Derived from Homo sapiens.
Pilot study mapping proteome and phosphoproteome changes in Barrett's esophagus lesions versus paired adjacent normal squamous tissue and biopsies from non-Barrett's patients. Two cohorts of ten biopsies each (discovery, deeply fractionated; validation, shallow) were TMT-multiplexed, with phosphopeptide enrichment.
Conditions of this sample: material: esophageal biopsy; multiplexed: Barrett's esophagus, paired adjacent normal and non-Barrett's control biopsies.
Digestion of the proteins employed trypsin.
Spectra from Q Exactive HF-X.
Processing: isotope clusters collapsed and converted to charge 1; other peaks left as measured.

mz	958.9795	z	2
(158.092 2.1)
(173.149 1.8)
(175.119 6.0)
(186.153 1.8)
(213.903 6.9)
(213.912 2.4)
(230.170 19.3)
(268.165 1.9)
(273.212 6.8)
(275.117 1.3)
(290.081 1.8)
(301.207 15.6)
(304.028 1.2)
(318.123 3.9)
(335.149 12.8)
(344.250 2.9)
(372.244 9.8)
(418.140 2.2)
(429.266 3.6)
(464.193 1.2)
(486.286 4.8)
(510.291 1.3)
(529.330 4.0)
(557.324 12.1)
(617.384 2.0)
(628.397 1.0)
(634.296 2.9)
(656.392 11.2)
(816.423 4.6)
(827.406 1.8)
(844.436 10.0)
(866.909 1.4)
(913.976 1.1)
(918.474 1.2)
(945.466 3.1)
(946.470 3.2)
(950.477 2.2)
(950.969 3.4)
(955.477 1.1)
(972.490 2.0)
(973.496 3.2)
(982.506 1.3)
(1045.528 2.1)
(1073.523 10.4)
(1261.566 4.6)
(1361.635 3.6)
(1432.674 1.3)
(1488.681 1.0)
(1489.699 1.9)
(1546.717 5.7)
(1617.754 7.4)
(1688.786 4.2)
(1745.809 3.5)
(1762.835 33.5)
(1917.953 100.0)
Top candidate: (+229.16)-AAGGAVC(+57.02)EQPLGLEC(+57.02)R (0.99)
PTMs: a TMT 6/10/11-plex tag on the N-terminus, carbamidomethylation on C7 and carbamidomethylation on C15
Formula: C76[13C]4H134N23[15N]O26S2
Calculated monoisotopic mass: 1915.9447 Da
Precursor mass error: -0.1 ppm
Cleavages seen: 13 of 15
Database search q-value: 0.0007
Source protein: Mucin-5B (MUC5B, Q9HC84)
Protein's organism: Homo sapiens
Neutral mass: 1915.944 Da
Stretches of unproven order: P10-L11, G12-L13
Fragment ions:
y1 175.119
y2 335.149
y3 464.193
y5 634.296
y7 844.436
y8 972.490
y10 1261.566
y13 1488.681
b1 301.207
b2 372.244
b3 429.266
b4 486.286
b5 557.324
b6 656.392
b7 816.423
b8 945.466
b9 1073.523
y1-NH3 158.092
y2-NH3 318.123
y7-NH3 827.406
a1 273.212
a2 344.250
a5 529.330
a6 628.397
a9 1045.528
internal PLG 268.165
internal C(+57.02)EQ 418.140
internal PLGLE 510.291
intact tag 230.170
b8 iso1 946.470